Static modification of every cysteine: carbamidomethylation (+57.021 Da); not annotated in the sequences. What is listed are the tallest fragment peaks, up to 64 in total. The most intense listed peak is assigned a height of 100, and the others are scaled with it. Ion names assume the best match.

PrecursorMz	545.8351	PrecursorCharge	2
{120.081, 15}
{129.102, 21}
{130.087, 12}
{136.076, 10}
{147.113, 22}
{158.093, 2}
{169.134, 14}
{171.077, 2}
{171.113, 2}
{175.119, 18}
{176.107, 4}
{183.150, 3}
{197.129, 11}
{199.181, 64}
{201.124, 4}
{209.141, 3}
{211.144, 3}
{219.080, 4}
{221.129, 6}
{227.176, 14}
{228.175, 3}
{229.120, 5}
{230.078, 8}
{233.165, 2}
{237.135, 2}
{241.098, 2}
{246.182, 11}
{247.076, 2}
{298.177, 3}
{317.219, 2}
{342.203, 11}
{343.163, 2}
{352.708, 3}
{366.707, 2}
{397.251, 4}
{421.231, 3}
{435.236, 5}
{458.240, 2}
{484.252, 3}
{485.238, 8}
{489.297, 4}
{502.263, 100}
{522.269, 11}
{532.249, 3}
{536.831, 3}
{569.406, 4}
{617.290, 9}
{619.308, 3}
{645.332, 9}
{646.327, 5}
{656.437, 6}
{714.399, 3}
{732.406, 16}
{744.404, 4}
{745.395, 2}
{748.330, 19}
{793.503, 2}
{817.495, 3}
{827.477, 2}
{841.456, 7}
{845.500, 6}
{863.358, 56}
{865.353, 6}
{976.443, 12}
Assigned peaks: 129.10 is y1-H2O | 130.09 is y1-NH3 | 147.11 is y1 | 169.13 is a2 | 197.13 is b2 | 246.18 is y2 | 298.18 is b3 | 366.71 is b7++ | 397.25 is y7++ | 435.24 is b4 | 522.27 is b5 | 536.83 is prec-H2O++ | 569.41 is y5 | 656.44 is y6 | 714.40 is b7-H2O | 732.41 is b7 | 793.50 is y7 | 827.48 is b8-H2O
Assignment: (+26)-IGTHSPLIVK, 70%

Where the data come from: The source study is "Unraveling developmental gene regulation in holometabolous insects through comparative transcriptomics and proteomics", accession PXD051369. organism=Bombyx mori. The sample: material: whole animal; time: pupa, day 3 post-pupation; stage: pupa. The digest was prepared with trypsin. MS/MS on Orbitrap Exploris 480, fragmentation by HCD.